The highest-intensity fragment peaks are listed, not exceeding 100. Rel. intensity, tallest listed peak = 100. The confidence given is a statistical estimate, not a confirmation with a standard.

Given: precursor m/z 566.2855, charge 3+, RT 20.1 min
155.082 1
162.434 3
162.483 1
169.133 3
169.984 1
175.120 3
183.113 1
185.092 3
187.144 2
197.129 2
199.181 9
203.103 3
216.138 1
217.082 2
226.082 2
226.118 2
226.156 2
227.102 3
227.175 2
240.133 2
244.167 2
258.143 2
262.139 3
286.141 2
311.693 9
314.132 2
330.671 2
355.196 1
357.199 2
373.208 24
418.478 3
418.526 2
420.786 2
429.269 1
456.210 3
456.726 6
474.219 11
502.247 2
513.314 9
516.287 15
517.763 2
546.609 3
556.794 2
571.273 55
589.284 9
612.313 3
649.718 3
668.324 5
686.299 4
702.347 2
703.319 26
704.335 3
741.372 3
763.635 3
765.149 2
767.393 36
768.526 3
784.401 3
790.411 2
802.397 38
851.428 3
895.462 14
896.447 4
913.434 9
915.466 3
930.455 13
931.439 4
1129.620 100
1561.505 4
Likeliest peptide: KSEEPPVQVNSEPEK 0.99
Theoretical neutral mass: 1695.8315 Da | Error: +1.8 ppm | Explained intensity: 55% | Backbone bonds with an ion: 10 of 14 | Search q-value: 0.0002 | Order taken from the database: K1-S2, P13-K15
Peak assignments:
int PV-CO: 169.133
int PV: 197.129
b2: 216.138
int SE: 217.082
int EP: 227.102
y2-H2O: 258.143
b5²⁺: 286.141
int SEP: 314.132
y3-H2O: 355.196
y3: 373.208
b4-H2O: 456.210
y8-H2O²⁺: 456.726
b4: 474.219
y4: 502.247
b5: 571.273
y5: 589.284
y11²⁺: 612.313
b6: 668.324
y6-NH3: 686.299
b13-H2O²⁺: 702.347
y6: 703.319
y13²⁺: 741.372
b7: 767.393
y7: 802.397
b8: 895.462
y8-NH3: 913.434
y8: 930.455

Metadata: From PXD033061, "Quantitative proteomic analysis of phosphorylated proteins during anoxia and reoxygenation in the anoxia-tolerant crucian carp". Species sampled: Carassius carassius. The sample: material: brain; extract: phosphopeptides (TiO2 enrichment). Protease used: trypsin. The data come from Q Exactive.